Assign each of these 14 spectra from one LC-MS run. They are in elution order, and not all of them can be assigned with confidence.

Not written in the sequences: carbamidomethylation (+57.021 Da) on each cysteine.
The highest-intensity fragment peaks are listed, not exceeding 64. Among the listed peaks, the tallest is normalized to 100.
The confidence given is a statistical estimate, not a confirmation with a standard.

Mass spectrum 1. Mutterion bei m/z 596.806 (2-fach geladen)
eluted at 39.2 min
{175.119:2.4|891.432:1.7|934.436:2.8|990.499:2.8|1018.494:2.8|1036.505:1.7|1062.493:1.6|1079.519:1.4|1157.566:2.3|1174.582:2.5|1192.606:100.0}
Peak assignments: 175.12 y1 +R; 1079.52 y10; 1018.49 b10; 934.44 y9-17; 1062.49 y10-17; 990.50 a10; 1192.61 p
Sequence: IQGANEAIAQR with a sodium ion in place of a proton (+21.982 Da) (unlocalised)
Probability: 0.40
Observed mass: 1191.597 Da

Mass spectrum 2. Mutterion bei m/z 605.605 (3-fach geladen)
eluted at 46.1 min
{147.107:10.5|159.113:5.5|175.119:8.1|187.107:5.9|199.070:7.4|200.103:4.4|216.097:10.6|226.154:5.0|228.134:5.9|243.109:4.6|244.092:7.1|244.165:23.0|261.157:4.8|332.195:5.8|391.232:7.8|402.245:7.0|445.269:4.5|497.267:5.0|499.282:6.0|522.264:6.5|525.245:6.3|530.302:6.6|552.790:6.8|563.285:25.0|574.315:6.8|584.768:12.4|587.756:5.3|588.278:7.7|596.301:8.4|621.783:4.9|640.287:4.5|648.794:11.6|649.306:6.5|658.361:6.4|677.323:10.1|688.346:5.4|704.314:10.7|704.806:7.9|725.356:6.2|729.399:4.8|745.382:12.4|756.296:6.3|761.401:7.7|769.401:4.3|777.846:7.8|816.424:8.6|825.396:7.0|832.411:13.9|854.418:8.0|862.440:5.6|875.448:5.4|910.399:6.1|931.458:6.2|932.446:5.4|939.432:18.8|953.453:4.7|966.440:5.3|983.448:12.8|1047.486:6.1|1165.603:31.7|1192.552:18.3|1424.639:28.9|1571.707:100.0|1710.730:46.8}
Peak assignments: -
Sequence: no peptide assigned
Observed mass: 1813.793 Da

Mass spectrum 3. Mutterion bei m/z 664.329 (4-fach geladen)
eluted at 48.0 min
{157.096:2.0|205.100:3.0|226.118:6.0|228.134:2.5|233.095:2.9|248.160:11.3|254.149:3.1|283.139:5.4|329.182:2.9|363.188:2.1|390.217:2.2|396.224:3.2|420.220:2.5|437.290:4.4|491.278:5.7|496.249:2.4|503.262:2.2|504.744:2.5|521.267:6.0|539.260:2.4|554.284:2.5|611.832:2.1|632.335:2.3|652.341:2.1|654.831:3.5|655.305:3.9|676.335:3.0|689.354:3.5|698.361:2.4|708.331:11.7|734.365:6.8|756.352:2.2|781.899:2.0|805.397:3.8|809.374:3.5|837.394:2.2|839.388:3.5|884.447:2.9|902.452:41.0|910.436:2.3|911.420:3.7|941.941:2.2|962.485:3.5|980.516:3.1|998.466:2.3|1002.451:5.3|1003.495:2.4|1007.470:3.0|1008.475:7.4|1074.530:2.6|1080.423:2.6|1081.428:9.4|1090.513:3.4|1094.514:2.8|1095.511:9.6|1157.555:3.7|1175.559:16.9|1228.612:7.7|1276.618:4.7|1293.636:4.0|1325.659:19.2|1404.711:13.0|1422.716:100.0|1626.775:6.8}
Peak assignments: -
Sequence: not identified
Observed mass: 2653.287 Da

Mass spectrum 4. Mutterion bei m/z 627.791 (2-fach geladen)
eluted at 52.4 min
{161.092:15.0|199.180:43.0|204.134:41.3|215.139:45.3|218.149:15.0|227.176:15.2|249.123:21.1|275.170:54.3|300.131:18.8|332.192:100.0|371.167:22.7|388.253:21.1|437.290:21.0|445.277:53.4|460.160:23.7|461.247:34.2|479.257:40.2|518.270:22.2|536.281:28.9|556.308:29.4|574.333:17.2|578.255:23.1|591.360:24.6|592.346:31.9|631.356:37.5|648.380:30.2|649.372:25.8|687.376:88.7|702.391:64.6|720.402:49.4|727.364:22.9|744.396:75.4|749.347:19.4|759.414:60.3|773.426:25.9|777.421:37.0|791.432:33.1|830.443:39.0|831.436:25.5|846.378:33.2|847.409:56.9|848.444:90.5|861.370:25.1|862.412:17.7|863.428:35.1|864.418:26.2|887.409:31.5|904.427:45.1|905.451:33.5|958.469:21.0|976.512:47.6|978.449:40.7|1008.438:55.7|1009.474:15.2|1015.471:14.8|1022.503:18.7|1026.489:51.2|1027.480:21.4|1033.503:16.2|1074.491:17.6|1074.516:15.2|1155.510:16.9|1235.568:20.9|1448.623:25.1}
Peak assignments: 204.13 y2 +GK; 861.37 y8; 1008.44 y9 +F; 1155.51 y10 +F; 578.26 y10^2
Sequence: VFFYDKGDGGK with a sodium ion in place of a proton (+21.982 Da); the site is not settled
Probability: 0.30
Observed mass: 1253.567 Da

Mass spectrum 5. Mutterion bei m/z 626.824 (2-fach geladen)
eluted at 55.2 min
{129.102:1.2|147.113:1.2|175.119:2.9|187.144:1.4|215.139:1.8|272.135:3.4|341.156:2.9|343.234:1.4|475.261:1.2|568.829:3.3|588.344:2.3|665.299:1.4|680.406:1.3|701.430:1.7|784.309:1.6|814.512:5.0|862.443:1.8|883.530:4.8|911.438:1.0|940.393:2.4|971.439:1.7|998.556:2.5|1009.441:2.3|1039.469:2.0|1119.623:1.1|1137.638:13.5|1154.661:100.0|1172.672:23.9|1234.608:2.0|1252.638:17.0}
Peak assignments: 175.12 y1 +R; 475.26 y4 +AQT; 588.34 y5 +L; 701.43 y6 +I; 814.51 y7 +L; 272.14 b2 +RD; 665.30 b5 +S[Phospho]LI; 883.53 y8-98; 998.56 y9-98; 341.16 b3-98; 680.41 b6-98; 1252.64 p
Sequence: RDS[Phospho]LILAQTR
Probability: 0.90
Modified residues: phosphorylation on S3; Matched intensity: 22%; Observed mass: 1251.633 Da

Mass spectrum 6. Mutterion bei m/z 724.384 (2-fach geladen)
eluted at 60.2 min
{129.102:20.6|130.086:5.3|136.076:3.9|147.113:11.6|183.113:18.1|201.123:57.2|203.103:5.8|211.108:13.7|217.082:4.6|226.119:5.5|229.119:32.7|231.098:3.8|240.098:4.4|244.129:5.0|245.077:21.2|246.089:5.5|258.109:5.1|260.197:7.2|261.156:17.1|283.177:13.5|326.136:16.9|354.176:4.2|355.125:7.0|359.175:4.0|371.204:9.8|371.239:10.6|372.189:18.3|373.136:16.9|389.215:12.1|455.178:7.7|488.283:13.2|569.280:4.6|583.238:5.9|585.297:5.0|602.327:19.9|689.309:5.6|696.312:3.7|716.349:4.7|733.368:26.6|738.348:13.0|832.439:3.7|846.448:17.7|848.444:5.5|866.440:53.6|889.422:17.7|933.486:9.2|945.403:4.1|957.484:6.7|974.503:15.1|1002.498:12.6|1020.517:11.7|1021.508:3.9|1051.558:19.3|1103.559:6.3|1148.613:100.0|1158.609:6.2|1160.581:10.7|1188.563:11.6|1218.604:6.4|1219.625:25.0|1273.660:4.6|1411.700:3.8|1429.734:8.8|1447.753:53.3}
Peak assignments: 147.11 y1 +K; 260.20 y2 +L; 866.44 y7; 1051.56 y9 +GK; 1148.61 y10 +P; 229.12 b2 +DL; 1188.56 b11; 129.10 y1-18; 130.09 y1-17; 211.11 b2-18; 1020.52 b10-17; 201.12 a2; 1160.58 a11; 1447.75 p; 226.12 int. APG; 283.18 int. PGK; 359.18 int. VVC
Sequence: DLAPGKPVVCELK plus a sodium ion in place of a proton (+21.982 Da), site not determined
Probability: 0.90
Observed mass: 1446.753 Da

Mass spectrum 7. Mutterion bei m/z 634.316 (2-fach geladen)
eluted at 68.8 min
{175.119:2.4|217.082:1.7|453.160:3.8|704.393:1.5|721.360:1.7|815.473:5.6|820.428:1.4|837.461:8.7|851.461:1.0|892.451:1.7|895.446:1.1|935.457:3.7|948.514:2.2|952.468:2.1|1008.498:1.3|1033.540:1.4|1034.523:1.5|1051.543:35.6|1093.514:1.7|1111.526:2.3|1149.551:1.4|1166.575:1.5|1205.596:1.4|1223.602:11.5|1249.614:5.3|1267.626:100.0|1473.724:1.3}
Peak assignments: 175.12 y1 +R; 815.47 y8; 1051.54 y10 +VD[Cation:Na]; 1166.58 y11 +D; 217.08 b2 +TD; 453.16 b4 +VD[Cation:Na]; 1093.51 b11; 935.46 y9-17; 1033.54 y10-18; 1034.52 y10-17; 1149.55 y11-17; 1267.63 p
Sequence: TDVDVSNLGIGR + a sodium ion in place of a proton (+21.982 Da) (site open)
Probability: 0.40
Observed mass: 1266.617 Da

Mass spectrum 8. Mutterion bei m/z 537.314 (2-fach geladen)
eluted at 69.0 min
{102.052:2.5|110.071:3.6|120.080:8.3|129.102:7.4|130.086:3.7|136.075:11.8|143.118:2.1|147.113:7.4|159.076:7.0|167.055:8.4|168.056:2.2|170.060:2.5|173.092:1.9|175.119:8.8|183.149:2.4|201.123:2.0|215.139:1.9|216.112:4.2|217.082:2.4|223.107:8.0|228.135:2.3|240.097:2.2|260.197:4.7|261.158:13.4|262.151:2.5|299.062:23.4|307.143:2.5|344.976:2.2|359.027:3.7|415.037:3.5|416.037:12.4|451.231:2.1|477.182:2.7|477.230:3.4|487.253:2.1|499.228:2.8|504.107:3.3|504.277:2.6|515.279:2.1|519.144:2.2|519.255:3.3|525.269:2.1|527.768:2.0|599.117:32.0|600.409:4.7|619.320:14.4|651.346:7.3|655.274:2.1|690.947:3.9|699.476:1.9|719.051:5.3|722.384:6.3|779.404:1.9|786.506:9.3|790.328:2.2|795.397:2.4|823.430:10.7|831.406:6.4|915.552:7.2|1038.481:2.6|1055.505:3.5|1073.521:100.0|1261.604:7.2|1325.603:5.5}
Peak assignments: 147.11 y1 +K; 260.20 y2 +L; 600.41 y5 +NLL; 699.48 y6 +V; 786.51 y7 +S; 915.55 y8 +E; 159.08 b2 +SA; 129.10 y1-18; 130.09 y1-17
Sequence: SAESVNLLLK
Probability: 0.90
Modified residues: none; Matched intensity: 12%; Observed mass: 1072.613 Da

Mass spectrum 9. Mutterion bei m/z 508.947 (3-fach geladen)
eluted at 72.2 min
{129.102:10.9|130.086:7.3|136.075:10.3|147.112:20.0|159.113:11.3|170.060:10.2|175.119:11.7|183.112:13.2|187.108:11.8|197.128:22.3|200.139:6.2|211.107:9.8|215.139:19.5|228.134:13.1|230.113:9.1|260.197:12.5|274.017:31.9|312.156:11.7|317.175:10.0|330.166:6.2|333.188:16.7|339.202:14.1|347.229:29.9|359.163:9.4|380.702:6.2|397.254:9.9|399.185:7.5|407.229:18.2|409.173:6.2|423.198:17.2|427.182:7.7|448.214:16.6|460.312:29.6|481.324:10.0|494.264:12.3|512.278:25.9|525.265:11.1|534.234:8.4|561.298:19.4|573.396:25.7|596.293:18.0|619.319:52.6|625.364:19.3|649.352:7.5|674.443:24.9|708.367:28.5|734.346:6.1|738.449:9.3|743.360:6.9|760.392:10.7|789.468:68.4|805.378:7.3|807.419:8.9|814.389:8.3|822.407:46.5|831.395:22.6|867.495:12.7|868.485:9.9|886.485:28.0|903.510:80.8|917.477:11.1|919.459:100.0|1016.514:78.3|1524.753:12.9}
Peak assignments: 147.11 y1 +K; 260.20 y2 +I; 397.25 y3 +H; 512.28 y4 +N[Deamidated]; 625.36 y5 +L; 738.45 y6 +I; 867.50 y7 +E; 330.17 b3 +EIS; 129.10 y1-18; 130.09 y1-17; 312.16 b3-18; 215.14 a2
Sequence: EISVTQEILN[Deamidated]HIK
Probability: 0.90
Modified residues: deamidation on N10; Matched intensity: 13%; Observed mass: 1523.819 Da

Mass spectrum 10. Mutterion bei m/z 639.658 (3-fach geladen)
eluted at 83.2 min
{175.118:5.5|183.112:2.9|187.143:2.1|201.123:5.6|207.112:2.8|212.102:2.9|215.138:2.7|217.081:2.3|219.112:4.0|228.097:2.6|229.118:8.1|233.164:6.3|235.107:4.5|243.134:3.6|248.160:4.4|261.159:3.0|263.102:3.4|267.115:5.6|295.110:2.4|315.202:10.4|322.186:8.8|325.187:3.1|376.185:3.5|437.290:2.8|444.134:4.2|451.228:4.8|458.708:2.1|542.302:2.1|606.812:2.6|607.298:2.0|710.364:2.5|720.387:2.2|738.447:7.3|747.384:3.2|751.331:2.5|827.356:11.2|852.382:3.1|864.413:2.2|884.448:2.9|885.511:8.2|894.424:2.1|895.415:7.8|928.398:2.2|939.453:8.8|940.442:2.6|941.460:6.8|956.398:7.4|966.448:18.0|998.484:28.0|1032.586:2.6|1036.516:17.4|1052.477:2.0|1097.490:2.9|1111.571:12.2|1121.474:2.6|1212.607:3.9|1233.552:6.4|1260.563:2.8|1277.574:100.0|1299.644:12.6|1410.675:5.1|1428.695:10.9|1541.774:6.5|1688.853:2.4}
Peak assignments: -
Sequence: unknown
Observed mass: 1915.952 Da

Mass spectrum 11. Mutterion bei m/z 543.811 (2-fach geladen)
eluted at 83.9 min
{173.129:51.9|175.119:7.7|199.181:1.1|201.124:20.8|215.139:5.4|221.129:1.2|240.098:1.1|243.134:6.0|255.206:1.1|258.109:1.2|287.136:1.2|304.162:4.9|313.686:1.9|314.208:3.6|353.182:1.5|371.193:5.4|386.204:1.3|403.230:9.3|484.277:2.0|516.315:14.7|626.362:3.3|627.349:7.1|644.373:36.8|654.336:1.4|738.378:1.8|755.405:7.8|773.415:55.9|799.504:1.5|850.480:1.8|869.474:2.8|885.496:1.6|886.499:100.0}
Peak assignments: 773.42 y7; 886.50 y8 +L; 201.12 b2 +TV; 314.21 b3 +L; 755.41 y7-18; 869.47 y8-17; 484.28 y9-18^2; 173.13 a2; 240.10 int. E[Methyl]N-18; 258.11 int. E[Methyl]N; 353.18 int. E[Methyl]NL-18; 371.19 int. E[Methyl]NL
Sequence: TVLNAAE[Methyl]NLK
Probability: 0.25
Observed mass: 1085.607 Da

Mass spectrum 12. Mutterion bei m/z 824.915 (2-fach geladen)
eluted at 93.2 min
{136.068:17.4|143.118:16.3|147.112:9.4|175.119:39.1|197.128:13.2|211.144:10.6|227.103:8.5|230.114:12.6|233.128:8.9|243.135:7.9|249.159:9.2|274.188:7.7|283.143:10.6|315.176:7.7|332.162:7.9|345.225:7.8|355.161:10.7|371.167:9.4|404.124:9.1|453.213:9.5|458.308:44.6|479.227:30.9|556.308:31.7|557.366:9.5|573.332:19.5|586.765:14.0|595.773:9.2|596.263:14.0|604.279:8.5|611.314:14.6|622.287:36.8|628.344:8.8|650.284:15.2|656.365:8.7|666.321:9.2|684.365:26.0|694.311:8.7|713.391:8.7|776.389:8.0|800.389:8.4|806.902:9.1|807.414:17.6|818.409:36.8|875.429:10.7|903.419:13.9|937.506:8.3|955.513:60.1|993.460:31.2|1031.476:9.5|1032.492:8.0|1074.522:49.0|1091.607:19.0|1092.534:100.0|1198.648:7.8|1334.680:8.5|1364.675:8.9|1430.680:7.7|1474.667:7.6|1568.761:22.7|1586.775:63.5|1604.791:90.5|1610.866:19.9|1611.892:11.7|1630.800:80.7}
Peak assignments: 175.12 y1 +R; 345.23 y3 +LG; 458.31 y4 +L; 573.33 y5 +D; 993.46 y9; 1092.53 y10 +V; 604.28 y11^2 +D; 230.11 b3 +TGA; 656.37 b7; 556.31 y5-17; 1074.52 y10-18; 595.77 y11-17^2
Sequence: TGAIVDVPVGEDLLGR, carrying a calcium ion in place of two protons (+37.947 Da) at an undetermined site
Probability: 0.90
Observed mass: 1647.815 Da

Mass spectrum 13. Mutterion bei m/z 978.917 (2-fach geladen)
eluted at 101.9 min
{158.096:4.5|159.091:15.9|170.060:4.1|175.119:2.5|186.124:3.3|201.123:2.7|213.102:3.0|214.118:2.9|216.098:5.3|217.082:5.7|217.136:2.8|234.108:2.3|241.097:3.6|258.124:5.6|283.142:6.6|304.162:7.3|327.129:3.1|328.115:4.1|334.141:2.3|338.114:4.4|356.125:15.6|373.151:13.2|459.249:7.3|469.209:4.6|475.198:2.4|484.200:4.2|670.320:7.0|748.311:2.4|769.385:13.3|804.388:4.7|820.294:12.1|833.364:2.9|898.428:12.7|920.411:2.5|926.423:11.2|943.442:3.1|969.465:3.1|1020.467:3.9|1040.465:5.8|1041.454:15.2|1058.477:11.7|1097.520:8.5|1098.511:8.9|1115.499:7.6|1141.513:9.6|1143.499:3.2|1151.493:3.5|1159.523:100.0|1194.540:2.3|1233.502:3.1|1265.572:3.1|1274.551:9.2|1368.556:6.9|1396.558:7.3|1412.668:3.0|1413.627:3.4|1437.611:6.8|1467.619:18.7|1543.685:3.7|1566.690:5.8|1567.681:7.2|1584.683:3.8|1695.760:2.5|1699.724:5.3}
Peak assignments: 234.11 y2 +NT; 484.20 y4 +VE[Cation:Na]; 833.36 y7 +SYV; 1159.52 y10 +PQT; 1274.55 y11 +D; 1437.61 y12 +Y; 1584.68 y13 +F; 258.12 b2 +WA; 373.15 b3 +D; 216.10 y2-18; 217.08 y2-17; 1141.51 y10-18; 334.14 int. ADF; 159.09 imm. W
Sequence: WADFYDPQTSYVVENT with a sodium ion in place of a proton (+21.982 Da) (unlocalised)
Probability: 0.90
Observed mass: 1955.819 Da

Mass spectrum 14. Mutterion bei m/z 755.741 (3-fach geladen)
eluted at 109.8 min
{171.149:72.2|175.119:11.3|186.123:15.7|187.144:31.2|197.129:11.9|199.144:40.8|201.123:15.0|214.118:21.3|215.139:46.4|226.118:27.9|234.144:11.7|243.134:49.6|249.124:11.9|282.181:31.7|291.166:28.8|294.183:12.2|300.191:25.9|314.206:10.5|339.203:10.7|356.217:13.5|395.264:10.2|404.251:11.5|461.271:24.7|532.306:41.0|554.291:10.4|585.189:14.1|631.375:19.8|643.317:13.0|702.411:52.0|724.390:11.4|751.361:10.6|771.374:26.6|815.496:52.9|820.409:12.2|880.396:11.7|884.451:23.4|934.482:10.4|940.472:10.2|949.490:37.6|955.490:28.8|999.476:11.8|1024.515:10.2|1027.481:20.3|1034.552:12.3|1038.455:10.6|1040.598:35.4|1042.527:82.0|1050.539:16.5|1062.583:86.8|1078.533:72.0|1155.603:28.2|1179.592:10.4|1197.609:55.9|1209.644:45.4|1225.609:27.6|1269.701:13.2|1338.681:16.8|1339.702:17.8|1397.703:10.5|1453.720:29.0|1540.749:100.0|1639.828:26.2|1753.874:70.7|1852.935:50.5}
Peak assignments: 234.14 y2 +SK; 291.17 y3 +G; 404.25 y4 +L; 461.27 y5 +G; 532.31 y6 +A; 631.38 y7 +V; 702.41 y8 +A; 815.50 y9 +I; 1040.60 y11 +PQ; 1338.68 y13 +E[Cation:Na]F; 1453.72 y14 +D; 1540.75 y15 +S; 1639.83 y16 +V; 820.41 y16^2; 1753.87 y17 +N; 1852.94 y18 +V; 199.14 b2 +VV; 300.19 b3 +T; 1078.53 b10; 1225.61 b11 +F; 282.18 b3-18; 395.26 b4-18; 171.15 a2; 1050.54 a10; 1197.61 a11; 186.12 int. VN-28; 187.14 int. TL-28; 197.13 int. TL-18; 201.12 int. VT; 214.12 int. VN; 215.14 int. TL; 226.12 int. PQ; 314.21 int. VTL; 339.20 int. PQI
Sequence: VVTLVNVSDEFPQIAVAGLGSK and a sodium ion in place of a proton (+21.982 Da), position not fixed by the fragments
Probability: 0.90
Observed mass: 2264.201 Da

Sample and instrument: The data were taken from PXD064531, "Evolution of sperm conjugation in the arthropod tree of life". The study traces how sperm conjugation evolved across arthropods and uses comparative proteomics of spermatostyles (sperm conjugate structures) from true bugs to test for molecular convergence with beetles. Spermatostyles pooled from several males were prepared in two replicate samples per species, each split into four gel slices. Spermatostyles microdissected from seminal vesicles, sperm removed, solubilised in Laemmli buffer, separated by SDS-PAGE into 4 slices, in-gel trypsin digestion; nanoLC C18 90 min gradient on Orbitrap Fusion Lumos, data-dependent top-20 CID MS/MS. Conditions of this sample: organism: Cuerna striata; material: spermatostyles (pooled from several males); extract: SDS-PAGE gel slice, in-gel tryptic digest; fraction: gel slice 2. The digestion used trypsin. Instrument: Orbitrap Fusion Lumos.